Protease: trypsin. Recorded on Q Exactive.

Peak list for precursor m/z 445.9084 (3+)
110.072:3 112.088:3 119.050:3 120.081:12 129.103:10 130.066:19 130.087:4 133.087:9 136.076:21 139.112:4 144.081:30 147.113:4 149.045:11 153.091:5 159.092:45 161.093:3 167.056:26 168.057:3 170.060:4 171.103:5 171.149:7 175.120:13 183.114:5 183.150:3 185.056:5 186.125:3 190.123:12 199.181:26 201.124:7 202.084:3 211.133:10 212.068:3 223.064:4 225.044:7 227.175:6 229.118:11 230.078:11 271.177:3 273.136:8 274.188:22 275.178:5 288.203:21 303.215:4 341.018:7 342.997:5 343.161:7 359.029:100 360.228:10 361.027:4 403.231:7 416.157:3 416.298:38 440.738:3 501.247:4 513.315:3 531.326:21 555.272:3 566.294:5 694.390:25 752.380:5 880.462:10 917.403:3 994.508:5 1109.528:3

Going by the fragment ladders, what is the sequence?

Neutral mass 1334.703 Da (precursor m/z 445.9084, 3+).

y fragments, read from the C-terminus, starting with one water and one proton (19.018):
y1 147.113: +128.095 = K
y2 303.215: +156.102 = R
y3 416.298: +113.083 = L/I
y4 531.326: +115.028 = D
y5 694.390: +163.064 = Y
y6 880.462: +186.072 = W
y7 994.508: +114.046 = N
y8 1109.528: +115.020 = D
Subtracting the last y ion from MH+: 226.18 = a gap consistent with L/I + L/I

These singly charged ions give only part of the sequence: <226.18>DNWYDLRK. I and L are not distinguished.

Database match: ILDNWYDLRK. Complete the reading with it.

The gap of 226.18 is IL, calculated 226.168.
Calculated mass 1334.698 Da; observed 1334.703 Da.

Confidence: very high, 99%
Ions assigned:
159.092	imm. W
416.298	y3
199.181	a2
694.390	y5
136.076	imm. Y
531.326	y4
129.103	y1-H2O
880.462	y6
343.161	internal-LDN
227.175	b2
994.508	y7
147.113	y1
130.087	y1-NH3
303.215	y2
416.157	internal-DNW
1109.528	y8
440.738	y6²⁺
513.315	y4-H2O
112.088	imm. R-NH3
555.272	y8²⁺